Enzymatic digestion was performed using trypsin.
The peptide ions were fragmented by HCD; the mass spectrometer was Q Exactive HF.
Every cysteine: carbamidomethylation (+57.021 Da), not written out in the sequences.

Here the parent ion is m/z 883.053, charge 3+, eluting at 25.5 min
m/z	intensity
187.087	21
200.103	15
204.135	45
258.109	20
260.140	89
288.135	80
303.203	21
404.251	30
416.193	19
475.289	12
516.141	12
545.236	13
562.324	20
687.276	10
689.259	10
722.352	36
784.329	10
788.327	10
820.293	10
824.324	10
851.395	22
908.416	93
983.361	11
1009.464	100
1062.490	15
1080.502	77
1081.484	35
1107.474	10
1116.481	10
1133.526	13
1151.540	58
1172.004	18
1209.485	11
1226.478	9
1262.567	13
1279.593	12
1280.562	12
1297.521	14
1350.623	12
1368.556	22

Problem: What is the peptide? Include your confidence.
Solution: TWQECDYKDAAQAATGECSATVGK
How sure: 0.99

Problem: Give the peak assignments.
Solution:
- AQ internal, 200.103
- y_2, 204.135
- QE internal, 258.109
- a_2, 260.140
- b_2, 288.135
- y_3, 303.203
- y_4, 404.251
- b_3, 416.193
- y_5, 475.289
- b_4, 545.236
- y_6, 562.324
- y_7, 722.352
- b_13++, 784.329
- b_6, 820.293
- y_8, 851.395
- y_9, 908.416
- b_7, 983.361
- y_10, 1009.464
- y_11-H2O, 1062.490
- y_11, 1080.502
- y_21-H2O++, 1107.474
- y_21++, 1116.481
- y_12-H2O, 1133.526
- y_12, 1151.540
- y_22-NH3++, 1172.004
- b_9, 1226.478
- y_13-NH3, 1262.567
- y_13, 1279.593
- b_10, 1297.521
- y_14, 1350.623
- b_11, 1368.556

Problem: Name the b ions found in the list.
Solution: b2, b3, b4, b6, b7, b9, b10, b11 and b13.

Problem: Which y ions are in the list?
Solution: y2, y3, y4, y5, y6, y7, y8, y9, y10, y11, y12, y13, y14 and y21.

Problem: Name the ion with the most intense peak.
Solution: The identity of the m/z 1009.464 peak is y_10: the last 10 residues (TGECSATVGK), charge 1+.